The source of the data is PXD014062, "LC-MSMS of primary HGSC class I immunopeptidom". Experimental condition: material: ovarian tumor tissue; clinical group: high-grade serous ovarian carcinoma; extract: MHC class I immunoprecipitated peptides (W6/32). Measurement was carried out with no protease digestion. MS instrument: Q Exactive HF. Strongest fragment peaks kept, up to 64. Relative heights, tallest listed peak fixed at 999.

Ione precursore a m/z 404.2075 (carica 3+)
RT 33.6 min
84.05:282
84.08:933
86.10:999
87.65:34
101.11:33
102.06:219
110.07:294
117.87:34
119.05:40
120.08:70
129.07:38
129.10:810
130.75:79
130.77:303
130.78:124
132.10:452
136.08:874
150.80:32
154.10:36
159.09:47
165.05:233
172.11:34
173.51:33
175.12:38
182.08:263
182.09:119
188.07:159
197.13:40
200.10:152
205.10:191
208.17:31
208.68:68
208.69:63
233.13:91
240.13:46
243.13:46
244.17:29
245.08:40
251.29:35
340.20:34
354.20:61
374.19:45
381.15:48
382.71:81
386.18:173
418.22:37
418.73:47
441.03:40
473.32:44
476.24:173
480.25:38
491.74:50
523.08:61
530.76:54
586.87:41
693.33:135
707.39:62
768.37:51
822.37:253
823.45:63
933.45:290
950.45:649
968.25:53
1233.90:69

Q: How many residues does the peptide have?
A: Its length is 11 residues.

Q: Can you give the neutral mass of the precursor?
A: 1209.601 Da [(m/z − 1.00728) × 3].

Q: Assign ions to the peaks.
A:
| m/z | ion |
|---|---|
| 84.05 | imm. E-H2O |
| 84.08 | imm. K-NH3 |
| 86.10 | imm. L/I |
| 101.11 | a1+ |
| 102.06 | imm. E |
| 110.07 | imm. H |
| 132.10 | y1+ |
| 240.13 | b2-H2O+ |
| 243.13 | y2-H2O+ |
| 354.20 | b6++ |
| 374.19 | b7-NH3++ |
| 381.15 | HGAD internal |
| 382.71 | b7++ |
| 418.22 | b8++ |
| 707.39 | b6+ |
| 822.37 | y8-H2O+ |
| 933.45 | b9-NH3+ |

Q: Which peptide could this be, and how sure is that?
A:
1. KELQAHGADEL - confident